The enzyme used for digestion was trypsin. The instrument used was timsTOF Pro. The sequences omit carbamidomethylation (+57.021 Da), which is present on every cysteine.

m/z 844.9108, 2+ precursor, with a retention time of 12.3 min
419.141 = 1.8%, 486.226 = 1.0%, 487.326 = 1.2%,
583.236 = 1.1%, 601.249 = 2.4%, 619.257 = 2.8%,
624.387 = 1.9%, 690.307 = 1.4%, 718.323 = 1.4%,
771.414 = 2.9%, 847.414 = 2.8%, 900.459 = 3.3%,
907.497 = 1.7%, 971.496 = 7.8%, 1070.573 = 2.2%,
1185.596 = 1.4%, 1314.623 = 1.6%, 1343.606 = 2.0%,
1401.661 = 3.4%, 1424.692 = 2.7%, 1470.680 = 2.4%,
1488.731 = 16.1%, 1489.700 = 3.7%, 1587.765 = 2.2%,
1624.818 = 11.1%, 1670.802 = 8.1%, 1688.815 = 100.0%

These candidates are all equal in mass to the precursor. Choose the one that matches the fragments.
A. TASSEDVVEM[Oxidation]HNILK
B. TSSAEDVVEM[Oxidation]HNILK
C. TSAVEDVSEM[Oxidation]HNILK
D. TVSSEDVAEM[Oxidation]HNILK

D
Series b and y, matched ions: 6 for A, 6 for B, 5 for C and 12 for D.

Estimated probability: 99%
Peak identities: 487.326 y4 | 624.387 y5 | 771.414 y6 | 900.459 y7 | 971.496 y8 | 1070.573 y9 | 1185.596 y10 | 1314.623 y11 | 1401.661 y12 | 1587.765 y14 | 619.257 b6 | 718.323 b7 | 907.497 y8-CH4SO | 1424.692 y13-CH4SO | 1470.680 y13-H2O | 486.226 b5-H2O | 601.249 b6-H2O | 1688.815 precursor